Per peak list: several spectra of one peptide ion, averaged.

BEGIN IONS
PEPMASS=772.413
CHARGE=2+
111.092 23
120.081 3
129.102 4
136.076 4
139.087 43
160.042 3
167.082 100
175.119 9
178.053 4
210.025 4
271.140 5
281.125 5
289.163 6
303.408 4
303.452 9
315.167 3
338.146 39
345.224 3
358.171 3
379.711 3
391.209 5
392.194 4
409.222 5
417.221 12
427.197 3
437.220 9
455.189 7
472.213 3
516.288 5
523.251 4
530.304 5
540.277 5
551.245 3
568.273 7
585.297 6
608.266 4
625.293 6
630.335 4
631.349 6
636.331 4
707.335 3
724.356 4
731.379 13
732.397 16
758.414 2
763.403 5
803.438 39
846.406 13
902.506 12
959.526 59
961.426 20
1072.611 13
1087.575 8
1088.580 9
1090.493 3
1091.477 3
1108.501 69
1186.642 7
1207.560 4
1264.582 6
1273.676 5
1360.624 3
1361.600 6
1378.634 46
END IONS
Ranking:
- VGNSNLGVATTGQGIR	almost certain
Chemical formula: C63H110N22O23
Calculated monoisotopic mass: 1542.8114 Da
Backbone bonds with an ion: 11 of 15
Order not fixed by the main ion series: V1-N3, G12-Q13, G14-I15
Assigned peaks: a2 = 129.102; b2-H2O = 139.087; y1 = 175.119; b3 = 271.140; SNL internal = 315.167; y3 = 345.224; b4 = 358.171; b5-NH3 = 455.189; b5 = 472.213; y5 = 530.304; b6-NH3 = 568.273; b6 = 585.297; b7-NH3 = 625.293; y6 = 631.349; b8-NH3 = 724.356; y7 = 732.397; parent-H2O++ = 763.403; y8 = 803.438; y9 = 902.506; y10 = 959.526; y11 = 1072.611; y12 = 1186.642; y13 = 1273.676

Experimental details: The sample material stems from Escherichia coli. Fragment ions were generated by HCD.